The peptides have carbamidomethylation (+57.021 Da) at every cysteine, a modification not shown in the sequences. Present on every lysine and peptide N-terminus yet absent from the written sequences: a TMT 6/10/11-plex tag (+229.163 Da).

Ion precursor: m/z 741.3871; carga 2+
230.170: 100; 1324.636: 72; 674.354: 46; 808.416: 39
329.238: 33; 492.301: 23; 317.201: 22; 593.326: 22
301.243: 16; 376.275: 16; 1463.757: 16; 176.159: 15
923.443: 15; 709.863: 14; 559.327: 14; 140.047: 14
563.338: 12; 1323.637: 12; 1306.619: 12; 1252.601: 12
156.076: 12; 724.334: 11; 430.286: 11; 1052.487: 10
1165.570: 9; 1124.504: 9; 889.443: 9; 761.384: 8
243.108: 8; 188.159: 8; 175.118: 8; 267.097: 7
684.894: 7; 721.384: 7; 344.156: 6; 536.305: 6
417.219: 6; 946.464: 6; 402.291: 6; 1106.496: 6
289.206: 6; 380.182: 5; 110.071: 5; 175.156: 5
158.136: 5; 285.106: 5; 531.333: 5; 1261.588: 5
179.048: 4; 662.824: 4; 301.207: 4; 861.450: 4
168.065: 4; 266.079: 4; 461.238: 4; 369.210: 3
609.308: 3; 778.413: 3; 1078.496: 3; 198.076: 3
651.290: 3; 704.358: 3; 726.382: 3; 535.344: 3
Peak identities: intact tag at 230.170, a1 at 289.206, b1 at 317.201, y1 at 376.275, a2 at 402.291, b2 at 430.286, a3 at 531.333, y2 at 536.305, b3 at 559.327, y3 at 593.326, b4 at 674.354, y4-NH3 at 704.358, y4 at 721.384, b5 at 761.384, y5 at 808.416, a6 at 861.450, b6 at 889.443, y6 at 923.443, b7 at 946.464, y7 at 1052.487, a8 at 1078.496, b8 at 1106.496, y8 at 1165.570
Top candidate: SLEDSQGCK
ID confidence: firm
Lower-ranked matches: n/a
Molecular formula: C55[13C]8H106N14[15N]2O22S | Theoretical neutral mass: 1480.7597 Da | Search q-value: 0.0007 | From protein: CUB domain-containing protein (NEMVEDRAFT_v1g107129, A7S776) | Observed mass: 1480.760 Da | Cleavage: one end was not made by the enzyme

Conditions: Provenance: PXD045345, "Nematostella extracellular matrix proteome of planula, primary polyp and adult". The origin of the sample is Nematostella vectensis. Sample conditions: material: decellularized mesoglea (extracellular matrix). The protein sample was treated with trypsin for digestion. Spectra were acquired on Q Exactive.